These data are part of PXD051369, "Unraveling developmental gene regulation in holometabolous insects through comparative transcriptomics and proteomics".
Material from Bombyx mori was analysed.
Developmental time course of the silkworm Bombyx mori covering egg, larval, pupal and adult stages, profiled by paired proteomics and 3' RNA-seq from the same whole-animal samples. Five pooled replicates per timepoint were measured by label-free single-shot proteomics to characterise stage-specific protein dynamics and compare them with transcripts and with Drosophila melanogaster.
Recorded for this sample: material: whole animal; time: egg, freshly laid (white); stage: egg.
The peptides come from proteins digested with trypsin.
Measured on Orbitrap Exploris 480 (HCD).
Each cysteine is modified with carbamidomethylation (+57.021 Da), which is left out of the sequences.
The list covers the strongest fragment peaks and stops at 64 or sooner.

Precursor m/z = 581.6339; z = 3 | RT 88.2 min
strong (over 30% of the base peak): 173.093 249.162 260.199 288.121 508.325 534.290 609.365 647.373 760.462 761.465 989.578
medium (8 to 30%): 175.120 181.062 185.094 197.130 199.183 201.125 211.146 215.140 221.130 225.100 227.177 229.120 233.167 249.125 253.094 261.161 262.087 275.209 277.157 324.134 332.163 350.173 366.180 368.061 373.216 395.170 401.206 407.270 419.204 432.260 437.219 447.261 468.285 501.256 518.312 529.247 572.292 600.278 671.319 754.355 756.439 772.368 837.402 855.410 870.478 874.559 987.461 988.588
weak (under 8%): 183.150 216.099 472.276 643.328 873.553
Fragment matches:
| m/z | ion |
|---|---|
| 260.199 | y2 |
| 407.270 | y3 |
| 609.365 | y5 |
| 756.439 | y6 |
| 870.478 | y7 |
| 277.157 | b2 |
| 529.247 | b4 |
| 600.278 | b5 |
| 671.319 | b6 |
| 772.368 | b7 |
| 987.461 | b9 |
| 754.355 | b7-H2O |
| 855.410 | b8-H2O |
| 249.162 | a2 |
| 643.328 | a6 |
| 324.134 | internal DHA |
| 332.163 | internal FTT-H2O |
| 350.173 | internal FTT |
| 366.180 | internal LDH |
| 395.170 | internal DHAA |
| 437.219 | internal LDHA |
Best hit: YLDHAATTNFTTFIK
Estimated confidence: 99%
Modifications: none
Calculated mass: 1741.8675 Da
Intensity explained: 31%
Bond coverage: 10 of 14
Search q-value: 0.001
Measured neutral mass: 1741.880 Da
Stretches of unproven order: Y1-L2, D3-H4, I14-K15